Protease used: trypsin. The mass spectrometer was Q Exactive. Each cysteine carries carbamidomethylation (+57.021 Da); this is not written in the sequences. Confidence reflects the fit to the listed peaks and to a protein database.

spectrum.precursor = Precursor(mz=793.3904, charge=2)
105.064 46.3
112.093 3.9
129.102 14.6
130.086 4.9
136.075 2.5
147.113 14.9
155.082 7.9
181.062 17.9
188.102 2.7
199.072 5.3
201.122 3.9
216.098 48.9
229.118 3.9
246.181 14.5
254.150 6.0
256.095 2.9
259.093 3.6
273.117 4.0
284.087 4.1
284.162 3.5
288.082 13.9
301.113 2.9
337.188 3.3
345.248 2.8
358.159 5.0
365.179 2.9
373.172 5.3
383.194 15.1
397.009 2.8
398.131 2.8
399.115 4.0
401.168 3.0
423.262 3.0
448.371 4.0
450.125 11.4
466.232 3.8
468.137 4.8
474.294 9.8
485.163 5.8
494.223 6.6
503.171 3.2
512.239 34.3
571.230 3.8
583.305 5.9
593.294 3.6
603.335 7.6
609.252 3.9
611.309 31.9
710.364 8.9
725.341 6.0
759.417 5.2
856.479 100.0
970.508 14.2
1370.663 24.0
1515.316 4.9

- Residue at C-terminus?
  It is lysine (K).

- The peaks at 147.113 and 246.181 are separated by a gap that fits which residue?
  Peak-to-peak difference 99.068; matches valine (V), residue mass 99.068.

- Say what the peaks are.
  y1 +K 147.113
y2 +V 246.181
y3 +V 345.248
y4 +E 474.294
y5 +E 603.335
y7 +GV 759.417
y8 +P 856.479
y9 +N 970.508
y13 1370.663
b2 +SQ 216.098
b3 +G 273.117
b5 +DD 503.171
y1-H2O 129.102
y1-NH3 130.086
b2-NH3 199.072
b3-NH3 256.095
b5-H2O 485.163
a2 188.102
int PG 155.082
int DL-CO 201.122
int DL 229.118
int PGV 254.150
int EE 259.093
int GDD 288.082
int QGD 301.113
int VEE 358.159
int PGVE 383.194
int GDDL 401.168

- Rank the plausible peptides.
  SQGDDLNPGVEEVVK - secure

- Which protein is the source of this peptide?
  DNA-directed RNA polymerase subunit beta (rpoB, S6A7Z5, Treponema pedis), residues 912 to 926.

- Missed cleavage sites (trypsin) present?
  None.